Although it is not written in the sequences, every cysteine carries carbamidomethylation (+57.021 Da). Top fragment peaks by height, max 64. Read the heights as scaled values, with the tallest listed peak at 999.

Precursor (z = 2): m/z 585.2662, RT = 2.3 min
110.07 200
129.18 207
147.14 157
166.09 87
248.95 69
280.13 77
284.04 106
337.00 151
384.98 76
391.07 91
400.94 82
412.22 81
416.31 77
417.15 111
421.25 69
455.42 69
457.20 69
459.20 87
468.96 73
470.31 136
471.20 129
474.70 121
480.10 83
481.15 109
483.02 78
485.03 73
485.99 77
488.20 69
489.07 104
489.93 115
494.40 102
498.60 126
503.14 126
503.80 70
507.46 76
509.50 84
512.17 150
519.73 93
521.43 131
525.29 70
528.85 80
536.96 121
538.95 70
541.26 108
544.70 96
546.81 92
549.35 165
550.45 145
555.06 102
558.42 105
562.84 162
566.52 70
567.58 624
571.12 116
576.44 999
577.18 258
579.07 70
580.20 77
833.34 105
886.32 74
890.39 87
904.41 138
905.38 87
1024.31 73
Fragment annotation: 147.14 is y1, 284.04 is y2, 470.31 is y3, 833.34 is y6, 890.39 is y7, 166.09 is b1, 280.13 is b2, 337.00 is b3, 886.32 is b7, 417.15 is y6²⁺ or b4-NH3, 576.44 is parent-H2O²⁺, 110.07 is immonium H
Candidates, best first:
#1 (fo)-HNGPEHWHK | probable, 90%
Modified residues: formylation on the N-terminus
Formula: C52H68N18O14
Theoretical neutral mass: 1168.5162 Da
Explained intensity: 28%
Backbone bonds with an ion: 6 of 8
Precursor neutral mass: 1168.518 Da
Order not fixed by the main ion series: P4-H6

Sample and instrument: Species of origin: Homo sapiens. Experimental condition: material: skeletal muscle biopsy; clinical group: healthy (no neuromuscular disorder); extract: whole tissue protein lysate, tryptic digest. The enzyme used for digestion was trypsin. For these measurements the instrument was Orbitrap Fusion Lumos and fragmentation was done by HCD. Low-resolution MS/MS; allow 0.5 m/z on fragment masses.